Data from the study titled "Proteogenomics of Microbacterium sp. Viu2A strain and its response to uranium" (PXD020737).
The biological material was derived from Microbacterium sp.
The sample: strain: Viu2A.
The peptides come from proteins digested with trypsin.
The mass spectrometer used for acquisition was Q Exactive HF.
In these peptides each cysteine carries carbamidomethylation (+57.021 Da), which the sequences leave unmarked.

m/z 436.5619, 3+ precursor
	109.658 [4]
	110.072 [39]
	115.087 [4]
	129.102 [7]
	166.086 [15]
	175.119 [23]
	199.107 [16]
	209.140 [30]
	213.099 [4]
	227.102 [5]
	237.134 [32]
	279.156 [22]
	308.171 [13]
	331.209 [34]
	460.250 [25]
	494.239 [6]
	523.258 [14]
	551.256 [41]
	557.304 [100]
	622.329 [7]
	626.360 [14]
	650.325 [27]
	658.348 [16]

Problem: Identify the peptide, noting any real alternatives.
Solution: HVAADGVTPEGVR
ID confidence: 0.99
Alternatives: none

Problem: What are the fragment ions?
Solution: Imm-H (110.072), y1 (175.119), internal TP (199.107), a2 (209.140), internal PE (227.102), b2 (237.134), y5 2+ (279.156), b3 (308.171), y3 (331.209), y4 (460.250), b5 (494.239), a6 (523.258), b6 (551.256), y5 (557.304), a7 (622.329), b7 (650.325), y6 (658.348)

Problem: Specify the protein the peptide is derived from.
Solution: Transcription termination/antitermination protein NusA (nusA, A0A4Y4B6R1, Microbacterium maritypicum), residues 37 to 49.

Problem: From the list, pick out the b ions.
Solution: b2, b3, b5, b6 and b7.